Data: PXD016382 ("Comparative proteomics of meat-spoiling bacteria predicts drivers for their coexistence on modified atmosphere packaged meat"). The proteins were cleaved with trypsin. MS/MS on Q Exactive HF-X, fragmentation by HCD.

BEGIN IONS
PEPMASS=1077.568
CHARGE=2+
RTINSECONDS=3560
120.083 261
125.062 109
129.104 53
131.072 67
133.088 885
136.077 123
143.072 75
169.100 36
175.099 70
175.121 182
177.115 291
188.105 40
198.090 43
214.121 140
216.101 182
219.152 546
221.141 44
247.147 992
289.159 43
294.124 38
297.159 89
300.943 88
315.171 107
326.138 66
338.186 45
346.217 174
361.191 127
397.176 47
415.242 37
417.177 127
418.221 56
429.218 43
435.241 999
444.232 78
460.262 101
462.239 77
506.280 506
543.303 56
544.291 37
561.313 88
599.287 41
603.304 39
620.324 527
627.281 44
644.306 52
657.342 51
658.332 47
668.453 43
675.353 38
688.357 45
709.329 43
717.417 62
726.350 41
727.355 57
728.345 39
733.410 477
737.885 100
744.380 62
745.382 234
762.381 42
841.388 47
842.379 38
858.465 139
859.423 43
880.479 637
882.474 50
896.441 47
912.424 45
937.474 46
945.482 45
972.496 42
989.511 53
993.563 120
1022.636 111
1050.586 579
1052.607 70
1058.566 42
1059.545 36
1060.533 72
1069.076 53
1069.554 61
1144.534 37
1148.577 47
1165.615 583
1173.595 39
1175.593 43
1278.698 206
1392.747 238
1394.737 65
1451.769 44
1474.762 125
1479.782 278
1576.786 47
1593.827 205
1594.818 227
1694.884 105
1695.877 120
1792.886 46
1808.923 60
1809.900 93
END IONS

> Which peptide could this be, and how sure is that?
VFVNTNSNLDGLFLNAPYR [very high, 99%]

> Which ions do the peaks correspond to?
120.083 immonium F; 136.077 immonium Y; 169.100 internal AP; 175.121 y1; 188.105 internal NT-CO; 198.090 internal NT-H2O; 214.121 internal VN; 216.101 internal NT; 219.152 a2; 247.147 b2; 297.159 internal VNT-H2O; 315.171 internal VNT; 338.186 y2; 346.217 b3; 361.191 internal FVN; 417.177 internal NTNS; 429.218 internal VNTN; 435.241 y3; 460.262 b4; 462.239 internal FVNT; 506.280 y4; 543.303 b5-H2O; 561.313 b5; 603.304 y5-NH3; 620.324 y5; 657.342 b6-H2O; 658.332 b6-NH3; 675.353 b6; 688.357 y12-NH3^2; 733.410 y6; 744.380 b7-H2O; 762.381 b7; 880.479 y7; 896.441 y16-NH3^2; 945.482 y17-H2O^2; 972.496 b9-NH3; 989.511 b9; 993.563 y8; 1050.586 y9; 1144.534 b11-NH3; 1148.577 y10-NH3; 1165.615 y10; 1278.698 y11; 1392.747 y12; 1479.782 y13; 1576.786 y14-NH3; 1593.827 y14; 1594.818 y14 13C; 1694.884 y15; 1695.877 y15 13C; 1808.923 y16

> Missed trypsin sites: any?
None present.

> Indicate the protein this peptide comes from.
dextransucrase (KIJ07_01180, A0ABS7V231, Leuconostoc gelidum), residues 1485 to 1503.